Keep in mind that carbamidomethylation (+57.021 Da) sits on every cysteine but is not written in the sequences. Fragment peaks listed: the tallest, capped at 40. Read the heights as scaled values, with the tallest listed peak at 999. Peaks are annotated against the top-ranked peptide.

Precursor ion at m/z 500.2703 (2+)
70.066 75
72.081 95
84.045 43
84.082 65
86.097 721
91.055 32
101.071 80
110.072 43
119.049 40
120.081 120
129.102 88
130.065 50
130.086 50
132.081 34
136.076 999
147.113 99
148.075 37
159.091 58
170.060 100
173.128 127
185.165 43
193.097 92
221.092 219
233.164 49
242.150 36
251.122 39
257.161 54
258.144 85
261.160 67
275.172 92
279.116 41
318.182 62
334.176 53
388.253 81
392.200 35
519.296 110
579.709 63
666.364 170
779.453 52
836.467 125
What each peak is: {"136.08": "Imm-Y", "86.10": "Imm-L/I", "221.09": "b2+", "666.36": "y5+", "836.47": "y7+", "120.08": "Imm-F", "519.30": "y4+", "147.11": "y1+", "275.17": "y2+", "193.10": "a2+", "129.10": "y1-H2O+", "258.14": "y2-NH3+", "388.25": "y3+", "101.07": "Imm-Q", "261.16": "int. LF", "84.08": "Imm-K-NH3", "318.18": "int. GLF", "257.16": "y2-H2O+", "334.18": "b3+", "779.45": "y6+", "130.09": "y1-NH3+", "233.16": "int. LF-CO", "84.05": "Imm-Q-NH3", "279.12": "int. FM", "251.12": "int. FM-CO", "242.15": "int. LQ", "392.20": "int. LFM"}
Proposed sequence: YGLFMLQK 0.99
Precursor error: +0.1 ppm; Cleavages seen: 7 of 7; Organism: Homo sapiens; Neutral mass: 998.526 Da; Stretches of unproven order: none

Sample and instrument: The sample material stems from Homo sapiens. MS/MS fragmentation: HCD.